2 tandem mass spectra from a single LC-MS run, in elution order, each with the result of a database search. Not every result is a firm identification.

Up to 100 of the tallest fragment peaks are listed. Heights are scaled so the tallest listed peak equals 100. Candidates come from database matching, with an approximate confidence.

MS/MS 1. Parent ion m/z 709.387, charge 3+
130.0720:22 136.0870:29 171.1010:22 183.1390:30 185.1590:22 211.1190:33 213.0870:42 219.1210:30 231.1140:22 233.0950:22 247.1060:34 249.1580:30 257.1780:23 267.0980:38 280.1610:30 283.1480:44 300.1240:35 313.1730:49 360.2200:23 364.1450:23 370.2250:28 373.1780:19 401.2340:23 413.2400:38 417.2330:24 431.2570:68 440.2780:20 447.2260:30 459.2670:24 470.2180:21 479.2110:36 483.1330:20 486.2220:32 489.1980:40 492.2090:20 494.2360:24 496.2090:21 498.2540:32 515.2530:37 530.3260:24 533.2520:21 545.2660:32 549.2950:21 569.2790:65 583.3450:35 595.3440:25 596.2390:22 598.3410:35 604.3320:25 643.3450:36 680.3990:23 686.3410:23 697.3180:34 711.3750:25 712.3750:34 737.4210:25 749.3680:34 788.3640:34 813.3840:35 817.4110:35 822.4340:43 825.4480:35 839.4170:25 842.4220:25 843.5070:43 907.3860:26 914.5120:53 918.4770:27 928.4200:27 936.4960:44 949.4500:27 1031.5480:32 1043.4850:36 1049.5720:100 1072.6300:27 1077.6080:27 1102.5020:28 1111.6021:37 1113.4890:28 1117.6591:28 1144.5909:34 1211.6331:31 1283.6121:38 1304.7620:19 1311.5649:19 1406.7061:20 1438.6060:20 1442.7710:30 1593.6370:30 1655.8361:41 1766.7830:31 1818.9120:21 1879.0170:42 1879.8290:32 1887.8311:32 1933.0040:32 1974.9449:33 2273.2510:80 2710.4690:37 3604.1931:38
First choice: EPVTPANINLYAEALVANVK (highly likely, 90%)
Explained intensity: 18%
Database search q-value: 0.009
Species: Homo sapiens
Ion assignments:
360.2200 → y3
413.2400 → y8-18(2+)
431.2570 → y4
530.3260 → y5
822.4340 → b8
843.5070 → y8
914.5120 → y9
918.4770 → b9-18
936.4960 → b9
1031.5480 → b10-18
1049.5720 → b10
1077.6080 → y10
1283.6121 → b12
1304.7620 → y12

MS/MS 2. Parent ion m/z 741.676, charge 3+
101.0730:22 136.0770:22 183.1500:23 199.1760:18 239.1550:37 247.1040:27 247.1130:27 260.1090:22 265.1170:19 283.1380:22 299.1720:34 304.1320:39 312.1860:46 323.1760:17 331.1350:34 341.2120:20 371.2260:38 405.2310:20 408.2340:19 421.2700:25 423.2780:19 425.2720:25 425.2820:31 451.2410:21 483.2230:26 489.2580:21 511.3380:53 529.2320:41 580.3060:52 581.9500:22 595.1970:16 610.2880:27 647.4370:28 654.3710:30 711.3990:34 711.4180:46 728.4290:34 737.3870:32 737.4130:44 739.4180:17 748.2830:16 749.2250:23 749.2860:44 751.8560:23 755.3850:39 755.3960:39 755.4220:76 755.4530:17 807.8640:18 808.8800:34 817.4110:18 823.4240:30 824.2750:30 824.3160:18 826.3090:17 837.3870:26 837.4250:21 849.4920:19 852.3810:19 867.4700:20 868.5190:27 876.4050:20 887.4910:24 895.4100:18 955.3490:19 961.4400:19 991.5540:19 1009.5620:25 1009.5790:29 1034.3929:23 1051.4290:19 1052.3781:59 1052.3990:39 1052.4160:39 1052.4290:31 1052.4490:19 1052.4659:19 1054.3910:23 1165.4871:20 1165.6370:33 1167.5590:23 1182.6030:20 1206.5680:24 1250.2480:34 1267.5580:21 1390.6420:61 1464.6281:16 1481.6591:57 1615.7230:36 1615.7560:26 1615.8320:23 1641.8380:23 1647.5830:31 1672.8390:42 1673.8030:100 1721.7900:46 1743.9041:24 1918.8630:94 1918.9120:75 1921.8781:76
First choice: unidentified

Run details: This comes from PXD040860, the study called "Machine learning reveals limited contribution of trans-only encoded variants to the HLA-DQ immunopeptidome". The material is from Homo sapiens. Recorded for this sample: run type: fraction series; strain: IHW09013; material: HLA-homozygous B lymphoblastoid cells; medium: RPMI with 15% fetal bovine serum and sodium pyruvate; extract: HLA-DQ-bound peptides (SPVL3 antibody affinity eluate); fraction: RP-HPLC fraction 27. Prep note: protease digestion skipped. Instrument: TripleTOF 5600.